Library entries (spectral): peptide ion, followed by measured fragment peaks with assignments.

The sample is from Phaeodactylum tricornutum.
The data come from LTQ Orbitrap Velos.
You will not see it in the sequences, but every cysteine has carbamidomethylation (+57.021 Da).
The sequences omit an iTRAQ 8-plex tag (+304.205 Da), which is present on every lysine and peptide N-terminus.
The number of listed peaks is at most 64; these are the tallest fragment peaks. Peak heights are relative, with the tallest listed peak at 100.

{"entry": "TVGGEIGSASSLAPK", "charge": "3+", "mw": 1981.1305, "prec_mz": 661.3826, "mz_values": [129.102,145.110,157.061,159.076,173.128,198.088,201.183,203.184,210.087,219.194,221.194,223.201,228.098,240.134,270.145,274.688,284.179,285.119,305.204,310.207,311.171,374.709,406.257,431.251,434.253,451.315,459.762,485.267,489.280,494.273,503.278,505.325,515.793,519.341,529.791,538.796,547.336,548.367,562.350,564.302,573.307,582.313,598.814,607.819,616.823,619.404,632.426,720.417,732.489,747.410,748.411,819.521,861.496,906.554,918.517,987.539,1005.550,1058.575,1076.586,1145.609,1163.618,1214.628,1232.639,1250.653], "intensity_values": [1.9,2.5,2.0,2.5,1.9,2.4,4.3,2.5,2.4,7.0,5.0,2.4,4.5,2.6,2.6,23.7,2.3,3.0,2.2,2.5,2.0,5.3,4.1,13.4,9.1,18.8,15.2,2.0,2.8,17.5,9.4,7.7,2.3,3.5,16.5,2.0,27.1,100.0,2.7,3.6,5.4,2.3,1.9,2.8,2.0,23.1,5.6,2.4,7.0,2.5,50.5,5.4,23.1,6.7,15.4,17.1,11.0,2.9,6.2,3.1,3.1,3.6,19.7,7.3], "assignment": ["","","","SA internal","","","","","","","","","","","","y2(2+)","","","","y3(2+)","","","b1","","","y1","","","","","","b2","","","","","","y2","b3","","","","","","","y3","","a5","y4","","b5","y5","b6","y6","b7","b8-H2O","b8","b9-H2O","b9","b10-H2O","b10","","b11-H2O","b11"]}
Confidence: very strong

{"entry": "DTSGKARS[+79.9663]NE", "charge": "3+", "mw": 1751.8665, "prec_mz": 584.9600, "mz_values": [160.087,175.118,177.102,205.096,219.193,228.952,262.117,274.186,305.160,305.210,333.155,400.232,402.174,420.187,432.210,445.278,451.307,465.979,473.786,494.264,494.612,503.227,504.917,511.261,521.758,522.777,523.926,524.311,535.285,535.926,536.298,540.285,540.967,546.289,551.309,551.654,551.979,552.297,552.822,567.826,572.949,573.294,573.805,578.949,579.275,609.353,616.814,618.350,643.859,661.866,667.339,691.350,692.840,697.385,701.848,710.853,725.894,746.374,754.405,774.883,785.889,794.389,803.394,1919.336], "intensity_values": [4.1,9.6,24.7,50.9,5.2,4.4,64.1,15.6,32.8,4.2,33.4,4.1,8.8,6.8,8.6,5.8,4.0,4.4,19.0,5.0,4.3,3.9,4.2,4.6,4.4,17.2,5.1,18.6,8.6,5.0,7.8,7.7,4.3,14.0,8.9,7.8,6.7,53.1,5.7,34.7,4.9,19.5,7.3,15.0,5.5,5.7,35.1,46.3,11.4,93.4,52.4,5.8,14.2,15.4,6.4,100.0,54.7,16.5,80.6,59.0,5.3,6.3,80.3,4.0], "assignment": ["","","","","","","y2","","","","","","","","","","","","","","","","","","","","","y7-H3PO4(2+)","","","","","","","","","","p-H3PO4(3+)","","y8-H3PO4(2+)","","y7(2+)","y7(2+) 13C","p-H2O(3+)","p-NH3(3+)","","y8(2+)","y9-H3PO4(2+)","","","y9(2+)","","","","","","","","","","","","",""]}
Confidence: very strong